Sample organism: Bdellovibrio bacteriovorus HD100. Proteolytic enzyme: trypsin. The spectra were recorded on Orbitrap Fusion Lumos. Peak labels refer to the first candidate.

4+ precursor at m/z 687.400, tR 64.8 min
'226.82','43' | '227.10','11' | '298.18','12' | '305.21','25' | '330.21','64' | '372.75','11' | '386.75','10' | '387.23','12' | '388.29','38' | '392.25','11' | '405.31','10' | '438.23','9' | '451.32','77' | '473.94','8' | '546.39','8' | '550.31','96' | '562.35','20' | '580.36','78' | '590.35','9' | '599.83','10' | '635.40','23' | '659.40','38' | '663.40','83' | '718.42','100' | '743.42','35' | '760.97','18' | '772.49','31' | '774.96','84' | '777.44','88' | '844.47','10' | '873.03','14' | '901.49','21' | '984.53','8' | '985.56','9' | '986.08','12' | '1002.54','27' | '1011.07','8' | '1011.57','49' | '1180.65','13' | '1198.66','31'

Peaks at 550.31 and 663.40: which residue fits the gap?
Delta = 113.09; match: leucine or isoleucine (L/I) (residue mass 113.08).

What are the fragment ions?
| m/z | ion |
|---|---|
| 451.32 | y1+ |
| 580.36 | y2+ |
| 743.42 | y3+ |
| 844.47 | y4+ |
| 901.49 | y5+ |
| 1002.54 | y6+ |
| 1198.66 | y8+ |
| 599.83 | y8++ |
| 392.25 | b1+ |
| 550.31 | b3+ |
| 663.40 | b4+ |
| 777.44 | b5+ |
| 718.42 | b8++ |
| 774.96 | b9++ |
| 873.03 | b11++ |
| 562.35 | y2-H2O+ |
| 984.53 | y6-H2O+ |
| 1180.65 | y8-H2O+ |
| 635.40 | a4+ |
| 227.10 | internal PE |
| 298.18 | internal PVT |
| 546.39 | internal K(+304.21)I |
| 659.40 | internal PEK(+304.21) |
| 772.49 | internal PEK(+304.21)I |
| 305.21 | tag ion |

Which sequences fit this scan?
(+304.21)-STGINPEK(+304.21)IPVTGTYEK(+304.21), 99%

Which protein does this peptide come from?
Uncharacterized protein (Bd2498, Q6MKA8), residues 141 to 157.